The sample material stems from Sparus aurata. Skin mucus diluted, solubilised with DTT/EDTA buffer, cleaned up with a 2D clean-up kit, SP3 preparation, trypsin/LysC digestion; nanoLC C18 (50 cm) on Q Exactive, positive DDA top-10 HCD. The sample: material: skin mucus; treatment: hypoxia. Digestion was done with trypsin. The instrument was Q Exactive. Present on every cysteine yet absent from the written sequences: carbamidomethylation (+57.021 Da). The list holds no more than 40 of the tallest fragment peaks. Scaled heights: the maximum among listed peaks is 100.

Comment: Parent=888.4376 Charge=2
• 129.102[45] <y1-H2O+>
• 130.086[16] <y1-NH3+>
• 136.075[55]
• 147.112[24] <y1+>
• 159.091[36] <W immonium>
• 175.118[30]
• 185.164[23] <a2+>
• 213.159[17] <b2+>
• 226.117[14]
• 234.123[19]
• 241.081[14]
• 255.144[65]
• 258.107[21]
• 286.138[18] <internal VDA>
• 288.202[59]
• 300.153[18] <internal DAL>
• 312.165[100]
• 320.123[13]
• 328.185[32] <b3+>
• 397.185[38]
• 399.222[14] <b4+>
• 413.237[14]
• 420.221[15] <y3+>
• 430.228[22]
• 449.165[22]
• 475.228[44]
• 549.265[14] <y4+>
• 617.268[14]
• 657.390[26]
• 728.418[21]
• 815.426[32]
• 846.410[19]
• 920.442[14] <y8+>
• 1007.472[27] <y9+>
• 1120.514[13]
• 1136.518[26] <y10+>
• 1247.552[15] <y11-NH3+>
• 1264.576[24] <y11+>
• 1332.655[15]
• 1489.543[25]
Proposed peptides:
1. LVDALQESSANVESWK [90%]
Modified residues: none; Chemical formula: C77H122N20O28; Precursor error: -7.4 ppm; Matched intensity: 35%; Backbone bonds with an ion: 10 of 15; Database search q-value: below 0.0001; From protein: Homer scaffold protein 2 (HOMER2, A0A671Y710); Protein positions: 209-224; Taxon: Sparus aurata